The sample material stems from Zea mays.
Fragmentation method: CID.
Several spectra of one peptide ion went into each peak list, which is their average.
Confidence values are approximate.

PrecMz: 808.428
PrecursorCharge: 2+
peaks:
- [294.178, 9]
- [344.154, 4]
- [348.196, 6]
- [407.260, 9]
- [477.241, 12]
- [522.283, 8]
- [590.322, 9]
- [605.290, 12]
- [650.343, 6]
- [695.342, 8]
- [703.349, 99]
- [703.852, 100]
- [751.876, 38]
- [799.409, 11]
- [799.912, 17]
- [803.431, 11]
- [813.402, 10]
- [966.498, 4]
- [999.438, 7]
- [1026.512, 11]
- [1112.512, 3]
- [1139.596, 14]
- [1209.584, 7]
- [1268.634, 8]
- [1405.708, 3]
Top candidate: LPHELNVYQDIFK 99%
Elemental formula: C76H114N18O21
Order taken from the database: N6-V7, F12-K13
Annotation: y_2 294.18; y_3 407.26; y_4 522.28; y_5 650.34; y_6 813.40; y_8 1026.51; y_9 1139.60; y_10 1268.63; y_11 1405.71; y_11²⁺ 703.35; y_12²⁺ 751.88; b_3 348.20; b_4 477.24; b_5 590.32; b_7 803.43; b_8 966.50; b_10 1209.58; b_10²⁺ 605.29; precursor-H2O²⁺ 799.41; precursor-NH3²⁺ 799.91; y_11²⁺ isotope 703.85